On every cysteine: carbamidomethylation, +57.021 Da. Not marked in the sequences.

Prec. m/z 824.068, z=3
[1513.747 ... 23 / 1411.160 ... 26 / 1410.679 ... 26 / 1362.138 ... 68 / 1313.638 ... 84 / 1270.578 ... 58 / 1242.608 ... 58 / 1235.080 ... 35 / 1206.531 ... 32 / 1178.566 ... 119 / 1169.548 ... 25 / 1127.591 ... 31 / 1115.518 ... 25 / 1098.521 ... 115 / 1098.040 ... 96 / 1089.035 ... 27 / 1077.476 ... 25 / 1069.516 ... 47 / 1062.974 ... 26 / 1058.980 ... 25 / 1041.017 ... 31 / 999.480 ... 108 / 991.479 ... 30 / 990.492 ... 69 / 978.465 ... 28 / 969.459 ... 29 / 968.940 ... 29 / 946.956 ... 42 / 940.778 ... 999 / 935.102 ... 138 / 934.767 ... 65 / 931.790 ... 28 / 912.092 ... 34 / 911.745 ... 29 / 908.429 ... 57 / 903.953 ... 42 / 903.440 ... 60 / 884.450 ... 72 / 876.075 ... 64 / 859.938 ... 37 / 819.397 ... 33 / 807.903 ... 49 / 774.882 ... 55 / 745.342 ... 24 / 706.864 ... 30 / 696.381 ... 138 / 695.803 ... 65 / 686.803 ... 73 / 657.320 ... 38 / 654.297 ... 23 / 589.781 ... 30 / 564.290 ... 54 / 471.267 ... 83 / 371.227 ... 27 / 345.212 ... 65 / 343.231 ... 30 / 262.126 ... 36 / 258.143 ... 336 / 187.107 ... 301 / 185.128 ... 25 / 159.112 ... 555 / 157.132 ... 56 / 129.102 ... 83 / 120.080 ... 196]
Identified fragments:
- 345.212: y3
- 1178.566: y12
- 589.781: y12^2
- 774.882: y16^2
- 859.938: y18^2
- 903.440: y19^2
- 946.956: y20^2
- 990.492: y21^2
- 1041.017: y22^2
- 1069.516: y23^2
- 1098.040: y24^2
- 129.102: y1-H2O
- 1089.035: y24-H2O^2
- 120.080: imm. F
Best match: AGFGGTSSSGIGGQKPGATESSGFPTK, 90%
Modified residues: none
Chemical formula: C105H164N30O39
Bonds covered: 10 of 26
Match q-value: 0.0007
Neutral mass: 2469.182 Da

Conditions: The analysed material came from Caenorhabditis elegans. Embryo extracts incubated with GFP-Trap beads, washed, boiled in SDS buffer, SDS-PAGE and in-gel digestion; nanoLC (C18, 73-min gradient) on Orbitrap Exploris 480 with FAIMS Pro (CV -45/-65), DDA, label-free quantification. Recorded for this sample: material: embryos; treatment: heat stress (26 °C); extract: GFP-Trap immunoprecipitation. The protease used was trypsin. Instrument and fragmentation method: Orbitrap Exploris 480, HCD.